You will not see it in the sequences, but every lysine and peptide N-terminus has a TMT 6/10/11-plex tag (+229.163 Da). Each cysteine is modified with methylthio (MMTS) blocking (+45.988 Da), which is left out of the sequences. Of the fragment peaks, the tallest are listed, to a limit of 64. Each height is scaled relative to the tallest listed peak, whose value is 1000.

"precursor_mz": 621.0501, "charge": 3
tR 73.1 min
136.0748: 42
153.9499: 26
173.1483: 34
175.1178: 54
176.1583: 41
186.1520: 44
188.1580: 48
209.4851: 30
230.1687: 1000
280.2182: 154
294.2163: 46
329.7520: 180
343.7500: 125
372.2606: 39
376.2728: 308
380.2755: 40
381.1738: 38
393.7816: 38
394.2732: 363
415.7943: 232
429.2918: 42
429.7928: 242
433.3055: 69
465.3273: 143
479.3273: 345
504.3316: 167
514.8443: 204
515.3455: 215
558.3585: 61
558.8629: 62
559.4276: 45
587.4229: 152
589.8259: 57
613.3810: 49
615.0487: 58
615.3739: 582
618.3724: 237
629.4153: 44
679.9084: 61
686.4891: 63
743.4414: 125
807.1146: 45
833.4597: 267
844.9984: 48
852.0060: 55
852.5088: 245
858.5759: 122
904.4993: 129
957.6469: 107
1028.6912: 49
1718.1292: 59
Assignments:
* 230.17 = intact tag
* 294.22 = b1²⁺
* 343.75 = b2²⁺
* 376.27 = y1
* 394.27 = b3²⁺
* 429.79 = b4²⁺
* 479.33 = b5²⁺
* 504.33 = y2
* 514.84 = b6²⁺
* 515.35 = b6²⁺+i
* 558.36 = b7²⁺
* 558.86 = b7²⁺+i
* 559.43 = a1
* 587.42 = b1
* 613.38 = b8-H2O²⁺
* 615.05 = precursor-H2O³⁺
* 615.37 = precursor-NH3³⁺
* 618.37 = y3
* 686.49 = b2
* 743.44 = b10²⁺
* 833.46 = y5
* 858.58 = b4
* 904.50 = y6
* 957.65 = b5
* 1028.69 = b6
Possible identities:
  KVTAVASQNQK - very high
Mods: only the fixed ones
Chemical formula: C73[13C]12H148N19[15N]3O23
Calculated mass: 1860.1401 Da
Intensity explained: 73%
Bond coverage: 10 of 10
Source protein: Transmembrane protein 214 (Tmem214, A1L1L2)
Protein's organism: Rattus norvegicus
Measured neutral mass: 1860.128 Da
Order not shown by the fragments: none

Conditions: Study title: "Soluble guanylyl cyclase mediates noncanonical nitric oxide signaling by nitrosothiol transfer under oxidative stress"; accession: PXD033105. Species in the dataset: Mus musculus and Rattus norvegicus. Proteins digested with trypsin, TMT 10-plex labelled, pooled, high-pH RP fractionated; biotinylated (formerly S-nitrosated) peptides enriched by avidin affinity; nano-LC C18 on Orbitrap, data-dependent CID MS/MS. The peptides result from digestion with trypsin. The instrument used was Q Exactive HF.